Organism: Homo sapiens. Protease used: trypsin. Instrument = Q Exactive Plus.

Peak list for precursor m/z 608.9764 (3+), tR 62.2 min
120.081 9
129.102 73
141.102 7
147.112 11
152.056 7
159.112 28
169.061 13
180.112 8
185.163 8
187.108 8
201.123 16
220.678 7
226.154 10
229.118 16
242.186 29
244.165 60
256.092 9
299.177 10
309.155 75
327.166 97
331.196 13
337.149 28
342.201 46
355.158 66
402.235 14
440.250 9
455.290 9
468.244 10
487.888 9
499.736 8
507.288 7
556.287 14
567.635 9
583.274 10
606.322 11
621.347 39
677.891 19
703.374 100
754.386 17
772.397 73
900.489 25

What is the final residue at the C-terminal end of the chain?
The residue is lysine (K).

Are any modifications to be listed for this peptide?
Yes. Modification list: phosphorylation on S10.

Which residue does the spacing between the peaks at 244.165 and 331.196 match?
The step is 87.031; serine (S) has residue mass 87.032 and matches it.

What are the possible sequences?
EGSVLDILKS[Phospho]PGFASPK - near certain, 99%

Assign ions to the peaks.
120.08	Imm-F
129.10	y1-H2O
147.11	y1
159.11	internal-SV-CO
169.06	b2-H2O
187.11	internal-SV
201.12	internal-LD-CO
226.15	y2-H2O
229.12	internal-LD
242.19	internal-LK
244.17	y2
256.09	b3-H2O
331.20	y3
342.20	internal-LDI
355.16	b4-H2O
402.24	y4
468.24	b5-H2O
499.74	y9^2
507.29	y10-H3PO4^2
583.27	b6-H2O
606.32	y6
621.35	y12-H3PO4^2
677.89	y13-H3PO4^2
703.37	y7
772.40	y8-H3PO4
900.49	y9-H3PO4

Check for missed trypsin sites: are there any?
No cut occurred after K9, so the count is 1.